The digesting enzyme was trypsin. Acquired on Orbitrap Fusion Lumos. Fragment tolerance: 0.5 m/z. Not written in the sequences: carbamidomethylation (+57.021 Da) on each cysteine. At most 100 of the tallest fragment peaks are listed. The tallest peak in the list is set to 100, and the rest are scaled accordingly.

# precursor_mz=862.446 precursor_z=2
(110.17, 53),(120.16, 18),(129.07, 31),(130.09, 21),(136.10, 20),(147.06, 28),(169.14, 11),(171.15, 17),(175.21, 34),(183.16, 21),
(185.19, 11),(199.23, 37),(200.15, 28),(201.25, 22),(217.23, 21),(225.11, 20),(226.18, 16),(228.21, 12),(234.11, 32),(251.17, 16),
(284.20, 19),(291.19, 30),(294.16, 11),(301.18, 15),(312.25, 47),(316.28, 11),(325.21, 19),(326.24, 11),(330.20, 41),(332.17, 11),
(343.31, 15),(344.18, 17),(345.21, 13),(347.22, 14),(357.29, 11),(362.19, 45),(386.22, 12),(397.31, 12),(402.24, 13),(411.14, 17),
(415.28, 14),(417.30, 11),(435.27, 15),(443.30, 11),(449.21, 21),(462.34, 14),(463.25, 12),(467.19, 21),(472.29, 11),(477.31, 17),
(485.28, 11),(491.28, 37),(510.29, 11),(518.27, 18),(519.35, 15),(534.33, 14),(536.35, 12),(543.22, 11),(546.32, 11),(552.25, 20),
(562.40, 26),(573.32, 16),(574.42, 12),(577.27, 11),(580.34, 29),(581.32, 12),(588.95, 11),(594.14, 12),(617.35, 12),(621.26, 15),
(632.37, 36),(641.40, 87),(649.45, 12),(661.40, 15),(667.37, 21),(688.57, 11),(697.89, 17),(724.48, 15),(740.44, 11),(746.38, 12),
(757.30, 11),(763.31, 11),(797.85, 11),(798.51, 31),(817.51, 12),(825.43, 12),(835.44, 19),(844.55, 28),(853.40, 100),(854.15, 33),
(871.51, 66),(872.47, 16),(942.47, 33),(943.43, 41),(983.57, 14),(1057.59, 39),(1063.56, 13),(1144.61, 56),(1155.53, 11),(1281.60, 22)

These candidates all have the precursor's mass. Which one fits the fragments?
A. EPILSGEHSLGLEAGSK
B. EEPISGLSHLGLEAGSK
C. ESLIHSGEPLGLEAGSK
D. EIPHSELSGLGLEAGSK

Result: C, ESLIHSGEPLGLEAGSK.

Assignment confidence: very high
Fragment assignments: 147.06 y1 | 234.11 y2 | 291.19 y3 | 362.19 y4 | 491.28 y5 | 661.40 y7 | 871.51 y9 | 1057.59 y11 | 1144.61 y12 | 1281.60 y13 | 641.40 y13++ | 697.89 y14++ | 330.20 b3 | 443.30 b4 | 580.34 b5 | 667.37 b6 | 724.48 b7 | 1063.56 b10 | 129.07 y1-H2O | 344.18 y4-H2O | 983.57 y10-NH3 | 312.25 b3-H2O | 562.40 b5-H2O | 835.44 b8-H2O | 415.28 a4 | 217.23 b2 or y2-NH3 | 110.17 immonium H | 581.32 b5 isotope | 872.47 y9 isotope